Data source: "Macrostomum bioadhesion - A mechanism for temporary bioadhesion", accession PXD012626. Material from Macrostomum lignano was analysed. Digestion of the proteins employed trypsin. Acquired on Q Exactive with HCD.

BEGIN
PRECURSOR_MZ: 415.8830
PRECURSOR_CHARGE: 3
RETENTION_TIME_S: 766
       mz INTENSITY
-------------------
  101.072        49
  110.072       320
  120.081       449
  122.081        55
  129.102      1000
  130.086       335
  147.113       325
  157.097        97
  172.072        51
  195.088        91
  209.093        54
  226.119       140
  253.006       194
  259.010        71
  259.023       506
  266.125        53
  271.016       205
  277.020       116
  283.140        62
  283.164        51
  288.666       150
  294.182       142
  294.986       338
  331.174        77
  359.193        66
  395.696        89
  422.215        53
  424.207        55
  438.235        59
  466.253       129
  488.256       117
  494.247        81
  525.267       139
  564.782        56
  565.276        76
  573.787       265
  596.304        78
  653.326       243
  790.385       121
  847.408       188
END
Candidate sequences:
* VGNKGHGASGSFK (0.99)
Molecular formula: C53H84N18O17; Monoisotopic mass: 1244.6262 Da; Matched intensity: 64%; Backbone bonds with an ion: 11 of 12; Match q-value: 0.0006; Neutral mass: 1244.627 Da
Fragment assignments:
a2: 129.102
imm F: 120.081
y1-NH3: 130.086
y1: 147.113
imm H: 110.072
y12(2+): 573.787
y7: 653.326
y9: 847.408
y2: 294.182
y5: 525.267
y8: 790.385
y10(2+): 488.256
b2: 157.097
int. GH: 195.088
y8(2+): 395.696
y6: 596.304
y12-NH3(2+): 565.276
y4: 438.235
y12-H2O(2+): 564.782
y9(2+): 424.207
int. HGA: 266.125
int. GN: 172.072